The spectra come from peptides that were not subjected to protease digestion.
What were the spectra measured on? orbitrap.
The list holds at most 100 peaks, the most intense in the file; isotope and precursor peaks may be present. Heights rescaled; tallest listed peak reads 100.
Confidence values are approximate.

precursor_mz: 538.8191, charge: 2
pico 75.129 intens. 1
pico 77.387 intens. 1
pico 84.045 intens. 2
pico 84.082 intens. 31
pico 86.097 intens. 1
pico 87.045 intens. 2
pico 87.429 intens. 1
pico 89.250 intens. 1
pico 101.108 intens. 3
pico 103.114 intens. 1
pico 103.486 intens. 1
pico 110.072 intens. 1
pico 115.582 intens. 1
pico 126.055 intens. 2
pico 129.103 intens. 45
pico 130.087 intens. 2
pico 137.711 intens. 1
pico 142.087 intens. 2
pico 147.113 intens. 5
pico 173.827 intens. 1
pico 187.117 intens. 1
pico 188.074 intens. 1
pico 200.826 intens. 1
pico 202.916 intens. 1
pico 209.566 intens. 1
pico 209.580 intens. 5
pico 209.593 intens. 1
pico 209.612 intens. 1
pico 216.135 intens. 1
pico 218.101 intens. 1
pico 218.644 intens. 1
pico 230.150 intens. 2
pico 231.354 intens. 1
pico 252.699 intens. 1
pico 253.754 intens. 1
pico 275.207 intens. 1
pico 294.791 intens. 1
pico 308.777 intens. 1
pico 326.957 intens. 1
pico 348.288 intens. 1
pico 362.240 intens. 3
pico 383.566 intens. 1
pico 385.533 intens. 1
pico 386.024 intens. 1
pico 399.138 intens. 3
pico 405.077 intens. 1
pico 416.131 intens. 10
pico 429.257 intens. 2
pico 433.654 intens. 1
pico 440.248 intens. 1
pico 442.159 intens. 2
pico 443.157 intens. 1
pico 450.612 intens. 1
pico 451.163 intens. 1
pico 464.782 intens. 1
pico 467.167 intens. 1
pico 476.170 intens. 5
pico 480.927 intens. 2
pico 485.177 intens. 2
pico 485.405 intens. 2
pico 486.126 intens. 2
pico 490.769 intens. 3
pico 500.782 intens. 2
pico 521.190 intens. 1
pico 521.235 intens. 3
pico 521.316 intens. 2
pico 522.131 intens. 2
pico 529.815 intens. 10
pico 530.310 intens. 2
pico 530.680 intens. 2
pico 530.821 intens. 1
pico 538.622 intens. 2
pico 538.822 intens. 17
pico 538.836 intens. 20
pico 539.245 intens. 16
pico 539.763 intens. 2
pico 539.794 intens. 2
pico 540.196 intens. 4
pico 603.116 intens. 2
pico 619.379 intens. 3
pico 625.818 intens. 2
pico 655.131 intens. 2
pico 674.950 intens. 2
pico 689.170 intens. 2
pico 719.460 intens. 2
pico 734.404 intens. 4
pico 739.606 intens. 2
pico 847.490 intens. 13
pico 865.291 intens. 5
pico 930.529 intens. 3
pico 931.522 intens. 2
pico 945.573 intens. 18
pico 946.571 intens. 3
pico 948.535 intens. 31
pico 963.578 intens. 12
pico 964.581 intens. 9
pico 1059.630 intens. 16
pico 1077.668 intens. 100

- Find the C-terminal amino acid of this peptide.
  Lysine, i.e. K.

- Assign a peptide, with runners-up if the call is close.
  KTIDASVSKK (99%)

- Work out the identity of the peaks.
  129.103: y1-H2O
84.082: K-NH3 immonium
948.535: y9
538.822: prec++
847.490: y8
529.815: prec-H2O++
147.113: y1
734.404: y7
930.529: b9
101.108: a1
619.379: y6
362.240: y3
530.310: prec-NH3++
130.087: y1-NH3
230.150: b2
440.248: b4-H2O
275.207: y2
86.097: L/I immonium